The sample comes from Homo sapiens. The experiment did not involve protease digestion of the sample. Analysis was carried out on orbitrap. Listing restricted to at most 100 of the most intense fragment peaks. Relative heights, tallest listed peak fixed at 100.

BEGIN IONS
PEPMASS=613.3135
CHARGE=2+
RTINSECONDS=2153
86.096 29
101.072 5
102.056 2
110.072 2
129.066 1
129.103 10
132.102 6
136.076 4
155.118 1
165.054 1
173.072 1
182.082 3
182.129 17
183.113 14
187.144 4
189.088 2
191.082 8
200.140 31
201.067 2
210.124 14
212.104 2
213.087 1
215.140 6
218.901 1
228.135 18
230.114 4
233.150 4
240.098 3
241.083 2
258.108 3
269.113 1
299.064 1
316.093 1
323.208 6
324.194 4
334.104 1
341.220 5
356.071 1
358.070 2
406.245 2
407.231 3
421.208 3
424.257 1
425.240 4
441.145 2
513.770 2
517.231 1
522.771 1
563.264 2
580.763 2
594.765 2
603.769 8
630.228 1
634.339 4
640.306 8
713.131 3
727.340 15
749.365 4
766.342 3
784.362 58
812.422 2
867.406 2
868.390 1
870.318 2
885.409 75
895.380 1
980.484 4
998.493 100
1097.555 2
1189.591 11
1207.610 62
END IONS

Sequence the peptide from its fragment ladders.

The precursor sits at m/z 613.3135 with charge 2+, so the neutral mass is 1224.612 Da.

y series read C-terminus first; origin at water plus a proton (19.018):
y1 182.082: +163.064 = Y
y2 269.113: +87.031 = S
y? 640.306: +371.193 = a stretch of undetermined residues
y? 727.340: +87.034 = S
y? 784.362: +57.022 = G
y? 885.409: +101.047 = T
y? 998.493: +113.084 = L/I
y? 1097.555: +99.062 = V
From the final y ion to the full peptide (MH+): 128.06 = Q

With a proton (1.007) as the starting point, the b ladder from the N-terminus reads:
b2 228.135: +227.128 = possibly A + R, or L/I + N, or Q + V (order not shown)
b3 341.220: +113.085 = L/I

These steps get as far as QVLTGS<gap 371.193>SY, leaving the gaps open. Read L as L or I.

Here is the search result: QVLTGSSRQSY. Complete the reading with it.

371.193 Da is SRQ, whose residues add up to 371.192.
Peptide mass: 1224.610 Da (calculated).

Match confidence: very strong
Assigned peaks: 86.10: imm. L/I, 101.07: a1, 136.08: imm. Y, 182.08: y1, 187.14: internal LT-CO, 200.14: a2, 210.12: b2-H2O, 215.14: internal LT, 228.14: b2, 269.11: y2, 323.21: b3-H2O, 324.19: b3-NH3, 341.22: b3, 424.26: b4-H2O, 425.24: b4-NH3, 513.77: b10-H2O²⁺, 640.31: y5, 727.34: y6, 784.36: y7, 812.42: b8-NH3, 868.39: y8-NH3, 885.41: y8, 980.48: y9-H2O, 998.49: y9, 1097.56: y10